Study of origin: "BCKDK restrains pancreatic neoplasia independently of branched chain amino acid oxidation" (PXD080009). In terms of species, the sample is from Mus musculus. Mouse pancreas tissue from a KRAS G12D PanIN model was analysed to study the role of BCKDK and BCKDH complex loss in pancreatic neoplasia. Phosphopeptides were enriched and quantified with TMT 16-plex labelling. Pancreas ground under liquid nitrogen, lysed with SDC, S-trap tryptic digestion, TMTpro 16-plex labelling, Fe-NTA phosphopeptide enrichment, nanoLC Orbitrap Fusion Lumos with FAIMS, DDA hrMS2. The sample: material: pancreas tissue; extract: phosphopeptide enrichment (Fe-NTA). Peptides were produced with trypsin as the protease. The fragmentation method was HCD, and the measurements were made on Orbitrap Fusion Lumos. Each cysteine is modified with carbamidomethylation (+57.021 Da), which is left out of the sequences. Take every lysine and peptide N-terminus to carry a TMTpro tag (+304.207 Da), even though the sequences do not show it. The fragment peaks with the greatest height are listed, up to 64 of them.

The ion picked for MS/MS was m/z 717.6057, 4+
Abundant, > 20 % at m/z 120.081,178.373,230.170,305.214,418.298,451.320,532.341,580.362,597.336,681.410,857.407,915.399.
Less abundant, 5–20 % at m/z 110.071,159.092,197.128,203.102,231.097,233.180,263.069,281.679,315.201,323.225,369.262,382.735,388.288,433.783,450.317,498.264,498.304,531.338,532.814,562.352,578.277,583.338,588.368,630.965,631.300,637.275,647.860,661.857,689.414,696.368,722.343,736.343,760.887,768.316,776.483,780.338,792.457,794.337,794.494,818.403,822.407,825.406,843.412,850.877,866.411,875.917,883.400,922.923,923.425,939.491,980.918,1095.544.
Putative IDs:
#1 INPYM(+15.99)SS(+79.97)PCHIEMILTEK | likely, 75%
#2 INPYM(+15.99)S(+79.97)SPCHIEMILTEK | unlikely, 20%
Positional isomers that this scan does not fully resolve.
Peak annotations, taking the likeliest candidate:
451.320: y1
580.362: y2
681.410: y3
794.494: y4
418.298: b1
532.341: b2
792.457: b4
939.491: b5
794.337: b10^2+
850.877: b11^2+
915.399: b12^2+
980.918: b13^2+
562.352: y2-18
281.679: y2-18^2+
776.483: y4-18
1095.544: b7-98
866.411: b12-98^2+
203.102: int. TE-28
231.097: int. TE
637.275: int. PCHIE
768.316: int. PCHIEM
110.071: immonium H
305.214: whole tag